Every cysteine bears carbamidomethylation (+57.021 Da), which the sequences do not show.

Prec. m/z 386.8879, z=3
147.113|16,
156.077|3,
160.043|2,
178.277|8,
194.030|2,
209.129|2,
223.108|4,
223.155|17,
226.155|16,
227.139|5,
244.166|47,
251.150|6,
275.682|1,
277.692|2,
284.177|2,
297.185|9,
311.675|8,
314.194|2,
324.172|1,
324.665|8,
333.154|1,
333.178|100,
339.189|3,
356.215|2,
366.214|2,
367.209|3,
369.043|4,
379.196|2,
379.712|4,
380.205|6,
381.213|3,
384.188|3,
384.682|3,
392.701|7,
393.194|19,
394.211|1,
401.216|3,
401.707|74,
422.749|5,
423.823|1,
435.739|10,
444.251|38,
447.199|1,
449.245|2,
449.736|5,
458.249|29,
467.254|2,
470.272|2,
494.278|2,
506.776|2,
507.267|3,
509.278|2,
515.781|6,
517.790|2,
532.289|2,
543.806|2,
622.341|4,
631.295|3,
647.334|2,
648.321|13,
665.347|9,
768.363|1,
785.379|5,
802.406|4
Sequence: [Carbamyl]-RRPPDHIPK [0.70]
Precursor neutral mass: 1157.642 Da
Labelled peaks:
147.113|16 [y1+],
156.077|3 [?],
160.043|2 [?],
178.277|8 [?],
194.030|2 [?],
209.129|2 [?],
223.108|4 [?],
223.155|17 [internal HI-CO],
226.155|16 [y2-H2O+],
227.139|5 [b3++],
244.166|47 [y2+],
251.150|6 [internal HI],
275.682|1 [?],
277.692|2 [?],
284.177|2 [?],
297.185|9 [?],
311.675|8 [?],
314.194|2 [?],
324.172|1 [b5-H2O++],
324.665|8 [b5-NH3++],
333.154|1 [?],
333.178|100 [b5++],
339.189|3 [b2-NH3+],
356.215|2 [b2+],
366.214|2 [?],
367.209|3 [?],
369.043|4 [?],
379.196|2 [?],
379.712|4 [?],
380.205|6 [?],
381.213|3 [precursor-NH3+++],
384.188|3 [?],
384.682|3 [?],
392.701|7 [b6-H2O++],
393.194|19 [b6-NH3++],
394.211|1 [?],
401.216|3 [?],
401.707|74 [b6++],
422.749|5 [?],
423.823|1 [?],
435.739|10 [?],
444.251|38 [?],
447.199|1 [internal PPDH],
449.245|2 [b7-H2O++],
449.736|5 [b7-NH3++],
458.249|29 [b7++],
467.254|2 [?],
470.272|2 [?],
494.278|2 [?],
506.776|2 [b8++],
507.267|3 [?],
509.278|2 [?],
515.781|6 [?],
517.790|2 [?],
532.289|2 [?],
543.806|2 [?],
622.341|4 [?],
631.295|3 [?],
647.334|2 [b5-H2O+],
648.321|13 [b5-NH3+],
665.347|9 [b5+],
768.363|1 [?],
785.379|5 [b6-NH3+],
802.406|4 [b6+]

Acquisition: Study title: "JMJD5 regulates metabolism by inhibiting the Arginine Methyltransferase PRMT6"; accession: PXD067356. Organisms in this study: Homo sapiens and Mus musculus. The sample: genotype: JMJD5 wild type. The protease here was trypsin. Run on Orbitrap Fusion Lumos, fragmented with HCD.